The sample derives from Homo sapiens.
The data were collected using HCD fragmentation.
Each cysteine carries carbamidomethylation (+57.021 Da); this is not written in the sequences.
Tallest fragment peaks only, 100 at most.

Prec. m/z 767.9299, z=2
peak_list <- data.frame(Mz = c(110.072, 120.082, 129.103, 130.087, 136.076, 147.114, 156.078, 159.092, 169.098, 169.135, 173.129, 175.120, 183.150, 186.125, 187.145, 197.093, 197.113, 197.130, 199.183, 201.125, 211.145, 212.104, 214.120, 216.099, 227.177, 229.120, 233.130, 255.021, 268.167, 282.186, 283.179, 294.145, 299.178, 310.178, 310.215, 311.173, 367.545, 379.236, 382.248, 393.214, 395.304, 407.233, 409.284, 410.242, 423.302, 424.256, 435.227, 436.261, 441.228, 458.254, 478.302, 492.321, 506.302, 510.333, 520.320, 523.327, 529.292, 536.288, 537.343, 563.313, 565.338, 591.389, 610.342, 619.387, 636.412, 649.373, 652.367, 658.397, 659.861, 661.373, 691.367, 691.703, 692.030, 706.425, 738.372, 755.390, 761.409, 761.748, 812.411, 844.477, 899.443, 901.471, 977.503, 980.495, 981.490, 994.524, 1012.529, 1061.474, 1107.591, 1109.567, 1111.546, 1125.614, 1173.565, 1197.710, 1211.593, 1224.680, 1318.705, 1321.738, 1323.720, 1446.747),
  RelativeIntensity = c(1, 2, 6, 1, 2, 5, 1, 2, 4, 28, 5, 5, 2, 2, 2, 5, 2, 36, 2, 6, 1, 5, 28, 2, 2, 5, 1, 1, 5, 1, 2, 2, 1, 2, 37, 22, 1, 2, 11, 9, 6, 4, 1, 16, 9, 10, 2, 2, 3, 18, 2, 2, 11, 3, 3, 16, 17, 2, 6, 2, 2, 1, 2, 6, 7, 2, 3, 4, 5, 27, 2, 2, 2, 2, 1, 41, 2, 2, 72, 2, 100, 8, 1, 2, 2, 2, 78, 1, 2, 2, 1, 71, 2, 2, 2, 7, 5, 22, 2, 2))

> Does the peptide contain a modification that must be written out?
No, none.

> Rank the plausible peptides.
VNPVLLSGPEAPWR (99%)

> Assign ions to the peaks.
y8 899.443
y9 1012.529
y7 812.411
y10 1125.614
y6 755.390
int PVL 310.215
int PV 197.130
int PV-CO 169.135
b2 214.120
y12++ 661.373
y12 1321.738
b3 311.173
y3 458.254
y4 529.292
b4 410.242
b5 523.327
b5-NH3 506.302
a4 382.248
int NPVL 424.256
b4-NH3 393.214
int PVLL 423.302
b6 636.412
y11 1224.680
int LS 201.125
b6-NH3 619.387
b2-NH3 197.093
int NP 212.104
y1 175.120
int LS-CO 173.129
int AP 169.098
y12-H2O++ 652.367
int PVLLS 510.333
y3-NH3 441.228
b7-NH3 706.425
int LL-CO 199.183
b3-NH3 294.145
y9-H2O 994.524
a2 186.125
y10++ 563.313
imm(W) 159.092
int LL 227.177
a3 283.179

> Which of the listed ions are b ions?
b2, b3, b4, b5 and b6.

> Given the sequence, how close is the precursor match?
Calculated m/z 767.9225 implies an error of +9.7 ppm.